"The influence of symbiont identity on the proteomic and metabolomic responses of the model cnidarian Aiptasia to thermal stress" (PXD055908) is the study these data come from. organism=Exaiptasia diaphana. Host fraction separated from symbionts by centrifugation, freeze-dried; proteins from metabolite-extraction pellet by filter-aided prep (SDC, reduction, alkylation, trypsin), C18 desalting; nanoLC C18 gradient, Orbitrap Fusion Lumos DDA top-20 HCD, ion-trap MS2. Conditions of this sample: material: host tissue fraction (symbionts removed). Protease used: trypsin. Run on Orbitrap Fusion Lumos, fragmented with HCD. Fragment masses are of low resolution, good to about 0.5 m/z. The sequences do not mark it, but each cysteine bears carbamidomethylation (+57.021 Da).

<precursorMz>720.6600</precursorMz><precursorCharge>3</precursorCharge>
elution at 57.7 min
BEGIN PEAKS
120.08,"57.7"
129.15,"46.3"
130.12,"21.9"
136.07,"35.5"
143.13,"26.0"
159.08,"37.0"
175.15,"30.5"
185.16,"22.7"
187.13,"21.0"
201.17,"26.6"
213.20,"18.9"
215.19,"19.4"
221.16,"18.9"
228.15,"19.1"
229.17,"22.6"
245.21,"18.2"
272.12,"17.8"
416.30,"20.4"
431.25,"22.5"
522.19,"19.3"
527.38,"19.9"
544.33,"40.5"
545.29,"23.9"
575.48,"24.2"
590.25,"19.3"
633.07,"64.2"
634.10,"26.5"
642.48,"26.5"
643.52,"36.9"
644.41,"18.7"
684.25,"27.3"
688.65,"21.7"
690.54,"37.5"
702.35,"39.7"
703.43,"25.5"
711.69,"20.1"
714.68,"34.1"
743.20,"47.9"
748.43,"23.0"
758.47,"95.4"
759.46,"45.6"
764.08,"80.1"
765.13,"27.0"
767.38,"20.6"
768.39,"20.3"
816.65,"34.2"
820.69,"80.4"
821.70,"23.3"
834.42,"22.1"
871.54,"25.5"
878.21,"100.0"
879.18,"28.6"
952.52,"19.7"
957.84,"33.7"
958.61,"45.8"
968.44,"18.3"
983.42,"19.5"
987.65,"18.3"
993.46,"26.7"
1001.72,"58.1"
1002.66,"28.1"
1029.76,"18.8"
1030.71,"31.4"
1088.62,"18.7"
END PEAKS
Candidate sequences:
- TGSCDLFDDRVFESEINR: high, 99%
Modifications: only the fixed ones
Formula: C90H138N26O34S
Stretches of unproven order: T1-G2, D9-N17
Fragment matches: 120.08 (immonium F) | 159.08 (b2) | 175.15 (y1) | 228.15 (b3-H2O) | 272.12 (y2-NH3) | 575.48 (y9++ or b10-H2O++) | 633.07 (y10++) | 690.54 (y11++) | 714.68 (precursor-H2O+++) | 764.08 (y12++) | 820.69 (y13++) | 878.21 (y14++) | 957.84 (y15++) | 993.46 (y8 or b17++) | 1001.72 (y16++)